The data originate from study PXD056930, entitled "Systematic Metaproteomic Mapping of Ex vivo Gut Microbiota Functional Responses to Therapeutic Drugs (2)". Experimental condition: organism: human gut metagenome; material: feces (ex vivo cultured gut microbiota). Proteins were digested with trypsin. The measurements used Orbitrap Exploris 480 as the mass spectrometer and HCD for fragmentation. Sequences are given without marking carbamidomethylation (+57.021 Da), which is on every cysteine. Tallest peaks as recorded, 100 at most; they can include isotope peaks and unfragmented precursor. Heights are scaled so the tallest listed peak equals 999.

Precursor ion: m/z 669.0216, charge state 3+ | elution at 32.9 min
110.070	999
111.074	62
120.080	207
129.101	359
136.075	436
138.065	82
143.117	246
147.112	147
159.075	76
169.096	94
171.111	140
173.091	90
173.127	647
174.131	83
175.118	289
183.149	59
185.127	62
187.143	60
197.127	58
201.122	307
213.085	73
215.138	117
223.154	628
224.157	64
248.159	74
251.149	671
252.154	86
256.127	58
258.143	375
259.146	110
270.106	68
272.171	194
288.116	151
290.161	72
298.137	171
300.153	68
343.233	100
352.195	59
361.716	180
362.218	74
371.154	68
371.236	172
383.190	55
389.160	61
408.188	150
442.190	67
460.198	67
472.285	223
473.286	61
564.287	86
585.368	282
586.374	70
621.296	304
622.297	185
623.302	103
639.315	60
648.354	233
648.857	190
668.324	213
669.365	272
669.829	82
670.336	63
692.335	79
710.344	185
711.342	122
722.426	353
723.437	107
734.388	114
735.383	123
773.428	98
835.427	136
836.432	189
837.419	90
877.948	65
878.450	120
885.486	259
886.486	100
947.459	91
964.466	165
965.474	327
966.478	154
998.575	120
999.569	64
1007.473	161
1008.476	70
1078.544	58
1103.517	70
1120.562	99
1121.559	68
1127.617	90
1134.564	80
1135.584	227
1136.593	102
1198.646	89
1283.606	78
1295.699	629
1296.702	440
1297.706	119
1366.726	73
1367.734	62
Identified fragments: 175.118 y1+ +R, 371.236 y3+ +PV, 472.285 y4+ +T, 585.368 y5+ +L, 722.426 y6+ +H, 361.716 y6++, 885.486 y7+ +Y, 998.575 y8+ +L, 1127.617 y9+ +E, 1198.646 y10+ +A, 1295.699 y11+ +P, 648.354 y11++, 1366.726 y12+ +A, 734.388 y13++ +T, 877.948 y16++ +TGE, 251.149 b2+ +HL, 352.195 b3+ +T, 639.315 b6+ +GET, 710.344 b7+ +A, 1007.473 b10+ +PAE, 1120.562 b11+ +L, 1283.606 b12+ +Y, 621.296 b6-H2O+, 692.335 b7-H2O+, 223.154 a2+, 159.075 int. TG, 169.096 int. AP, 173.091 int. TA, 187.143 int. LT-CO, 197.127 int. PV, 215.138 int. LT, 270.106 int. TGE-H2O, 288.116 int. TGE, 298.137 int. PAE, 711.342 int. PAELYH, 110.070 imm(H), 136.075 imm(Y), 111.074 imm(H) isotope, 224.157 a2+ isotope, 252.154 b2+ isotope, 362.218 y6++ isotope, 473.286 y4+ isotope, 586.374 y5+ isotope, 622.297 b6-H2O+ isotope, 623.302 b6-H2O+ 2nd isotope, 648.857 y11++ isotope, 878.450 y16++ isotope, 886.486 y7+ isotope, 1008.476 b10+ isotope, 1121.559 b11+ isotope, 1296.702 y11+ isotope, 1297.706 y11+ 2nd isotope, 1367.734 y12+ isotope
Best match: HLTGETAPAELYHLTPVR
Confidence: 99%
Also possible: none in contention
Monoisotopic mass: 2004.0429 Da | Error: +0.0 ppm | Bond coverage: 14 of 17 | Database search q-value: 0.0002